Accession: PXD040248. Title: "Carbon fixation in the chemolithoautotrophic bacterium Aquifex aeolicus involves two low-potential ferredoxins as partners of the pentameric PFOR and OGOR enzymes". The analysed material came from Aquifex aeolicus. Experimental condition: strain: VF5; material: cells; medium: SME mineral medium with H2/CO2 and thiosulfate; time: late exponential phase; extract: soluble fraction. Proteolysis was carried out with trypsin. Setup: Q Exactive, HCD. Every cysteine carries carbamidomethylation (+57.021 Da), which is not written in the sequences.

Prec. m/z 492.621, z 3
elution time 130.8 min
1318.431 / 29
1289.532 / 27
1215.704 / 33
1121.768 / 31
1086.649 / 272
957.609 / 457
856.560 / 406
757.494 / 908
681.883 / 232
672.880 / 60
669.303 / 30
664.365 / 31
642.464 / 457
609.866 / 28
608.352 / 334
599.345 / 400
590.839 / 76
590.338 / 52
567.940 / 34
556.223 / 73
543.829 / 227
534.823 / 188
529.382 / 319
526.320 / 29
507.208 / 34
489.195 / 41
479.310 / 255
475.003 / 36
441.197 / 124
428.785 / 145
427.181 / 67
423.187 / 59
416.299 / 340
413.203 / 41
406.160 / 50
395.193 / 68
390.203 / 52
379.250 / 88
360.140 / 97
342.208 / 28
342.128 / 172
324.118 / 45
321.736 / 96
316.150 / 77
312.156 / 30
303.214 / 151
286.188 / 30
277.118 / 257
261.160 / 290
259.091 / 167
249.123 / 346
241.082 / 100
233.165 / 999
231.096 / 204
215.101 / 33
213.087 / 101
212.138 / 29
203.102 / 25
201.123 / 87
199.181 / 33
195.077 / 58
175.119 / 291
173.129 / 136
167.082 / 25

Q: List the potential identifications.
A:
  LFEETVDLLLKR, probability 0.99

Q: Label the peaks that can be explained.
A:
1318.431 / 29 ?
1289.532 / 27 ?
1215.704 / 33 y10
1121.768 / 31 ?
1086.649 / 272 y9
957.609 / 457 y8
856.560 / 406 y7
757.494 / 908 y6
681.883 / 232 y11(2+)
672.880 / 60 y11-18(2+)
669.303 / 30 ?
664.365 / 31 ?
642.464 / 457 y5
609.866 / 28 ?
608.352 / 334 y10(2+)
599.345 / 400 y10-18(2+)
590.839 / 76 ?
590.338 / 52 ?
567.940 / 34 ?
556.223 / 73 ?
543.829 / 227 y9(2+)
534.823 / 188 y9-18(2+)
529.382 / 319 y4
526.320 / 29 ?
507.208 / 34 internal FEET
489.195 / 41 ?
479.310 / 255 y8(2+)
475.003 / 36 ?
441.197 / 124 ?
428.785 / 145 y7(2+)
427.181 / 67 ?
423.187 / 59 ?
416.299 / 340 y3
413.203 / 41 ?
406.160 / 50 internal FEE
395.193 / 68 ?
390.203 / 52 b3
379.250 / 88 y6(2+)
360.140 / 97 internal EET
342.208 / 28 ?
342.128 / 172 internal EET-18
324.118 / 45 ?
321.736 / 96 y5(2+)
316.150 / 77 internal TVD
312.156 / 30 ?
303.214 / 151 y2
286.188 / 30 y2-17
277.118 / 257 internal FE
261.160 / 290 b2
259.091 / 167 internal EE
249.123 / 346 internal FE-28
241.082 / 100 internal EE-18
233.165 / 999 a2
231.096 / 204 internal ET
215.101 / 33 internal VD
213.087 / 101 internal ET-18
212.138 / 29 ?
203.102 / 25 internal ET-28
201.123 / 87 internal TV
199.181 / 33 ?
195.077 / 58 ?
175.119 / 291 y1
173.129 / 136 internal TV-28
167.082 / 25 ?

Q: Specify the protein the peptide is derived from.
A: ATP phosphoribosyltransferase (hisG, O67543), residues 11 to 22.

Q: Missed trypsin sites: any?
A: 1 (after K11).

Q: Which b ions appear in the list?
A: b2 and b3.